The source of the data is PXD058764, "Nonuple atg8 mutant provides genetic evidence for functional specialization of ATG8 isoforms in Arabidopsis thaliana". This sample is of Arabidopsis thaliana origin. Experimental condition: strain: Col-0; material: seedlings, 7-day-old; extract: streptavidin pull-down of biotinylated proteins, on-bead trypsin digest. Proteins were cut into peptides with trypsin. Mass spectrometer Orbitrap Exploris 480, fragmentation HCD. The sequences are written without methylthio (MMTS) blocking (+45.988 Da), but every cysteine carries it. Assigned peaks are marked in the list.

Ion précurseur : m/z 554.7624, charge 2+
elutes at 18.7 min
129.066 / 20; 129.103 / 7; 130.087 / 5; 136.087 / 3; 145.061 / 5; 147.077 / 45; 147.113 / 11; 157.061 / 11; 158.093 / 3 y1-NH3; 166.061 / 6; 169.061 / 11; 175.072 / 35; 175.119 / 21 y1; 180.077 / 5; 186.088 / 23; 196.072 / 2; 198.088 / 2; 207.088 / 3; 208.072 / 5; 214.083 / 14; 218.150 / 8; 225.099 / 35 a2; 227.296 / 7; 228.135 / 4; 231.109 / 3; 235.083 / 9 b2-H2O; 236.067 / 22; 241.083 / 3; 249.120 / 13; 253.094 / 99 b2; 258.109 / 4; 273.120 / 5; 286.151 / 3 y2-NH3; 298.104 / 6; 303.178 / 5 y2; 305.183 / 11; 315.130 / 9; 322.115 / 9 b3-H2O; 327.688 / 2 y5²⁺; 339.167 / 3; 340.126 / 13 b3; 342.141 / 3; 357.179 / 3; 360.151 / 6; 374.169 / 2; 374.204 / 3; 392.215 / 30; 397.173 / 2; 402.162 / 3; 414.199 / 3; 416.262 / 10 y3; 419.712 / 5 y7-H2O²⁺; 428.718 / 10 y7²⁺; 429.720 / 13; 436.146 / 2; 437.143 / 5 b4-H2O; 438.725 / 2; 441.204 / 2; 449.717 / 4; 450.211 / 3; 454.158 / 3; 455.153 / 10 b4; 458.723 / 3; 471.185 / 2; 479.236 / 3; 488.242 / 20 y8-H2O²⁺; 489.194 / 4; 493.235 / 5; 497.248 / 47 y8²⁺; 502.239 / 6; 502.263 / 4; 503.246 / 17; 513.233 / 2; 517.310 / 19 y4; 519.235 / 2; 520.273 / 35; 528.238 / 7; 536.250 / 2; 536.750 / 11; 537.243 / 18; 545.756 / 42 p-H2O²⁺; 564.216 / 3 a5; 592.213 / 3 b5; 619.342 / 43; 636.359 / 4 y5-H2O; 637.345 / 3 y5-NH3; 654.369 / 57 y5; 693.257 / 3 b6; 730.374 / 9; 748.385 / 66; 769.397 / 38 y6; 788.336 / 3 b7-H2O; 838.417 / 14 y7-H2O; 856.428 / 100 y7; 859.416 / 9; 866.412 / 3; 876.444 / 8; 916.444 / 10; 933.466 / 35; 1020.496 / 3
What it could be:
1) DHSDHTLQR	confident, 99%
Modifications: none
Chemical formula: C44H69N17O17
Explained intensity: 46%
Cleavages seen: 8 of 8
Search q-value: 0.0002
Observed mass: 1107.510 Da
Termini: one end was not made by the enzyme
Residues the ladder does not order: none